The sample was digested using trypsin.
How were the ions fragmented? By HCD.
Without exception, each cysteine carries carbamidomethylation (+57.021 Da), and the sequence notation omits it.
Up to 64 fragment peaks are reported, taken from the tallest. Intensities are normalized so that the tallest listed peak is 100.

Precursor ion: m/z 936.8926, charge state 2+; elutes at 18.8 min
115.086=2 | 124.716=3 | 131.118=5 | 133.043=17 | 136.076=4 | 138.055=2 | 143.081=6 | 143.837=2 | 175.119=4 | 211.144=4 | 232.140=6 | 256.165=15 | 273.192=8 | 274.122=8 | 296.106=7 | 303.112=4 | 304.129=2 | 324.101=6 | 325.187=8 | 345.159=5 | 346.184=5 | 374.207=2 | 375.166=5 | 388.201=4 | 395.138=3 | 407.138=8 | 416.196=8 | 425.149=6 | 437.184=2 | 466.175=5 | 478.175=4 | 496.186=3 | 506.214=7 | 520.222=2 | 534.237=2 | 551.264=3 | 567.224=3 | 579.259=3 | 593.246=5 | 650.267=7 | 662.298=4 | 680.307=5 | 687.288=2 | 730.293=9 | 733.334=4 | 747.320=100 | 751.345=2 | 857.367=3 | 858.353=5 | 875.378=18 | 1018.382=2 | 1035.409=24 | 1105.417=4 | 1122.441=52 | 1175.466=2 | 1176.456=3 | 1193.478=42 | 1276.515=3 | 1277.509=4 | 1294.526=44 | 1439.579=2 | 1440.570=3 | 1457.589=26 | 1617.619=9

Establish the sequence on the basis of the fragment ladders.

The precursor at m/z 936.8926 with charge 2+ has a neutral mass of 1871.771 Da.

Reading from the C-terminal end, the y series starts at water plus a proton (19.018):
y1 175.119: +156.101 = R
y2 232.140: +57.021 = G
y3 346.184: +114.044 = N
y4 506.214: +160.030 = C(+57.02)
y5 593.246: +87.032 = S
y6 650.267: +57.021 = G
y7 747.320: +97.053 = P
y8 875.378: +128.058 = Q
y9 1035.409: +160.031 = C(+57.02)
y10 1122.441: +87.032 = S
y11 1193.478: +71.037 = A
y12 1294.526: +101.048 = T
y13 1457.589: +163.063 = Y
y14 1617.619: +160.030 = C(+57.02)
What is left from the last y ion to MH+: 255.16 = tentatively R + V, order unknown

Reading from the N-terminal end, the b series starts at a proton (1.007):
b2 143.081: +142.074 = possibly A + A
b3 256.165: +113.084 = L/I
b4 416.196: +160.031 = C(+57.02)
b5 579.259: +163.063 = Y
b6 680.307: +101.048 = T
b7 751.345: +71.038 = A

Together the steps give [142.074 Da]LCYTASCQPGSCNGR, with each open stretch written as its mass. L stands for leucine or isoleucine, which have the same mass.

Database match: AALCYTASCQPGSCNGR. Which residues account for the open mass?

The gap of 142.074 is AA, calculated 142.074.
The peptide's calculated mass is 1871.771 Da.

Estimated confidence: high
Matched peaks: 115.09 = a2+, 133.04 = Imm-C(cam), 136.08 = Imm-Y, 143.08 = b2+, 175.12 = y1+, 232.14 = y2+, 256.17 = b3+, 274.12 = internal LC, 296.11 = internal CY-CO, 324.10 = internal CY, 345.16 = internal ALC, 346.18 = y3+, 388.20 = a4+, 407.14 = internal CYT-H2O, 416.20 = b4+, 425.15 = internal CYT, 437.18 = internal LCY, 496.19 = internal CYTA, 506.21 = y4+, 551.26 = a5+, 579.26 = b5+, 593.25 = y5+, 650.27 = y6+, 662.30 = b6-H2O+, 680.31 = b6+, 730.29 = y7-NH3+, 733.33 = b7-H2O+, 747.32 = y7+, 751.35 = b7+, 857.37 = y8-H2O+, 858.35 = y8-NH3+, 875.38 = y8+, 1018.38 = y9-NH3+, 1035.41 = y9+, 1105.42 = y10-NH3+, 1122.44 = y10+, 1175.47 = y11-H2O+, 1176.46 = y11-NH3+, 1193.48 = y11+, 1276.52 = y12-H2O+, 1277.51 = y12-NH3+, 1294.53 = y12+, 1439.58 = y13-H2O+, 1440.57 = y13-NH3+, 1457.59 = y13+, 1617.62 = y14+